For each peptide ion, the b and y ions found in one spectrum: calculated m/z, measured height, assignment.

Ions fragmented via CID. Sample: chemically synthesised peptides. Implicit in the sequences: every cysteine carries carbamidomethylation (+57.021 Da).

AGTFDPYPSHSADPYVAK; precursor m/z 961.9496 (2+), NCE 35
577.334[100] [y5];
1346.565[96] [b13];
716.349[70] [y13^2+];
1171.574[42] [y11];
1431.690[38] [y13];
752.325[18] [b7];
586.291[10] [y11^2+];
850.430[10] [y8];
492.209[9] [b5];
773.862[9] [y14^2+];
888.897[7] [b17^2+];
1074.521[7] [y10];
853.378[6] [b16^2+];
667.822[5] [y12^2+];
1073.469[5] [b10];
1705.749[5] [b16];
692.361[4] [y6];
926.431[4] [y17^2+];
763.398[3] [y7];
847.396[3] [y15^2+];
897.920[3] [y16^2+];
987.489[3] [y9];
1160.501[3] [b11];
1231.538[3] [b12];
1334.638[3] [y12];
1606.681[3] [b15];
317.218[2] [y3];
589.262[2] [b6];
722.312[2] [b14^2+];
803.844[2] [b15^2+];
936.410[2] [b9];
1546.717[2] [y14];
480.282[1] [y4];
494.248[1] [y9^2+];
1776.786[1] [b17]

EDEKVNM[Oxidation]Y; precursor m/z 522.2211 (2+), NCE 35
443.159[100] [y3];
329.117[75] [y2];
182.081[69] [y1];
542.228[44] [y4];
431.684[35] [b7^2+];
670.323[31] [y5];
862.361[24] [b7];
799.365[16] [y6];
601.283[13] [b5];
715.326[9] [b6];
502.214[7] [b4];
245.077[5] [b2];
400.186[5] [y6^2+];
374.119[4] [b3];
457.700[2] [y7^2+]

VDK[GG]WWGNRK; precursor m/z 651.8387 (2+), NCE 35
544.791[100] [y7^2+];
643.320[39] [b4];
474.278[21] [y4];
660.358[19] [y5];
846.437[17] [y6];
602.305[14] [y8^2+];
457.241[10] [b3];
829.399[9] [b5];
578.786[6] [b8^2+];
1156.565[3] [b8];
417.257[2] [y3];
303.214[1] [y2];
886.421[1] [b6];
1088.575[1] [y7]